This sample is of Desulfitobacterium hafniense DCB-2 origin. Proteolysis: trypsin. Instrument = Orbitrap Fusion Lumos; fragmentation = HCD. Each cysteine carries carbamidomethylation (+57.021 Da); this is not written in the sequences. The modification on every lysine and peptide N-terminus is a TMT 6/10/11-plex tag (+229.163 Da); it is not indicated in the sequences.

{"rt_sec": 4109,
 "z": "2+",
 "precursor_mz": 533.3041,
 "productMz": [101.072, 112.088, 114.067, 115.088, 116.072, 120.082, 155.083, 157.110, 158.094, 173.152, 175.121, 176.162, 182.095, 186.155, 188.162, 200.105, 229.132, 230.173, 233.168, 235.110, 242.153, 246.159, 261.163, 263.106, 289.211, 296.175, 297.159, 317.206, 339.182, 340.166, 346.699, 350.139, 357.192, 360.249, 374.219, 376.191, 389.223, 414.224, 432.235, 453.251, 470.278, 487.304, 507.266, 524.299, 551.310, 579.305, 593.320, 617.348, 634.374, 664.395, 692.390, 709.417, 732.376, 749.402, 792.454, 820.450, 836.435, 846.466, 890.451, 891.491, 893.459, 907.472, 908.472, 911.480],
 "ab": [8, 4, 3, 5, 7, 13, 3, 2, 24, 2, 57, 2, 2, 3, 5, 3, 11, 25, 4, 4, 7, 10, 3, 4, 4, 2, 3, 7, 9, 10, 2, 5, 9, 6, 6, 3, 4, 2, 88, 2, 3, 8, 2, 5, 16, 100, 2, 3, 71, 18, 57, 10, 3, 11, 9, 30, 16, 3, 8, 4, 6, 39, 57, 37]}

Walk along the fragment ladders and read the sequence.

At charge 2+, a precursor m/z of 533.3041 gives a neutral mass of 1064.594 Da.

Here is the y series, read from the C-terminus and starting from water plus a proton (19.018):
y1 175.121: +156.103 = R
y2 246.159: +71.038 = A
y3 374.219: +128.060 = Q
y4 487.304: +113.085 = L/I
y5 634.374: +147.070 = F
y6 749.402: +115.028 = D
Whole peptide (MH+) minus the last y ion: 316.20 = S with the terminal +229.16

The b ions, taken from the N-terminus, build up from a proton (1.007):
b1 317.206: +316.199 = S with the terminal +229.16
b2 432.235: +115.029 = D
b3 579.305: +147.070 = F
b4 692.390: +113.085 = L/I
b5 820.450: +128.060 = Q
b6 891.491: +71.041 = A
Remainder from the last b ion to MH+ minus water: 156.10 = R

This spectrum was matched to SDFLQAR, which has a computed mass of 1064.582 Da. The masses do not tell L from I, so that choice is not read from the ladders.

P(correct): 0.99
Fragment ions:
101.072  Q immonium
112.088  R-NH3 immonium
120.082  F immonium
157.110  y1-H2O+
158.094  y1-NH3+
175.121  y1+
200.105  int. QA
229.132  y2-NH3+
230.173  intact tag
233.168  int. FL-CO
235.110  int. DF-CO
242.153  int. LQ
246.159  y2+
261.163  int. FL
263.106  int. DF
289.211  a1+
317.206  b1+
357.192  y3-NH3+
374.219  y3+
376.191  int. DFL
389.223  int. FLQ
414.224  b2-H2O+
432.235  b2+
470.278  y4-NH3+
487.304  y4+
524.299  parent-H2O++
551.310  a3+
579.305  b3+
617.348  y5-NH3+
634.374  y5+
664.395  a4+
692.390  b4+
732.376  y6-NH3+
749.402  y6+
792.454  a5+
820.450  b5+
891.491  b6+